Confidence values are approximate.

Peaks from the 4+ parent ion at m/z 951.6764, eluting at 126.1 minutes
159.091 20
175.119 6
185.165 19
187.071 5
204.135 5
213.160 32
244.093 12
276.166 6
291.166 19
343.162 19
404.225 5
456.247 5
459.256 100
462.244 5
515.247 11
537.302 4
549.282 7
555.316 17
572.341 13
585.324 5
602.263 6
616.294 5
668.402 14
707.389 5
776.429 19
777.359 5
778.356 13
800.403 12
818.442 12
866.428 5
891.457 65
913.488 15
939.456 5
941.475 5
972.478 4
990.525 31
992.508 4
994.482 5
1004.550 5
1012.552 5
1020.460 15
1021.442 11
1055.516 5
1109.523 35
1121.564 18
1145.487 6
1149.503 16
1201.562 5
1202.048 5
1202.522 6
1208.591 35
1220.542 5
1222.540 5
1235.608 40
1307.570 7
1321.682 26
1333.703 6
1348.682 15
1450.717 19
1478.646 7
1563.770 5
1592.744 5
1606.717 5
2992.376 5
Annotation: y1 (175.12) | y2 (276.17) | y3 (462.24) | y4 (549.28) | y6 (777.36) | y8 (1020.46) | y9 (1149.50) | y10 (1220.54) | y11 (1307.57) | y13 (1478.65) | b2 (187.07) | b5 (515.25) | b6 (616.29) | b9 (972.48) | y10-H2O (1202.52) | y10-NH3++ (602.26) | b10-H2O (1055.52) | immonium W (159.09)
Peptide: GETQVTDQLTGYGQWEYQIQGNSAENENNSWTR, 90%
Modified residues: none
Formula: C161H235N47O61
Monoisotopic mass: 3802.6732 Da
Precursor mass error: +0.9 ppm
Intensity explained: 16%
Bond coverage: 14 of 32
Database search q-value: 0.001
Species: Escherichia coli
Measured neutral mass: 3802.676 Da
Order taken from the database: G1-E2, T3-V5, D7-L9, T10-Q20, G21-N22, N26-E27
Further peaks fit a co-eluting peptide: VIVDQINMVDGFLPASGK, charge 2, m/z 952.01; its peaks: y2 (204.14) | b2 (213.16) | y3 (291.17) | y5 (459.26) | b5 (555.32) | y6 (572.34) | b6 (668.40) | y8 (776.43) | y9 (891.46) | b8 (913.49) | y10 (990.53) | b9 (1012.55) | y11 (1121.56) | y12 (1235.61)

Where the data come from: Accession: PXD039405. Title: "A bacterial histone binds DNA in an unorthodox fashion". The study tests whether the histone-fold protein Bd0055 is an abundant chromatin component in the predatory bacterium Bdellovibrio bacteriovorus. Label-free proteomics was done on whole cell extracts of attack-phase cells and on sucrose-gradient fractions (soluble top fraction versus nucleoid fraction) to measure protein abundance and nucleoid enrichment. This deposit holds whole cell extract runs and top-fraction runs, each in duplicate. Recorded for this sample: organism: Bdellovibrio bacteriovorus; material: cells; extract: whole cell extract; method: Q Exactive, HCD, 120 min gradient. Enzymatic digestion was performed using trypsin. The peptide ions were fragmented by HCD.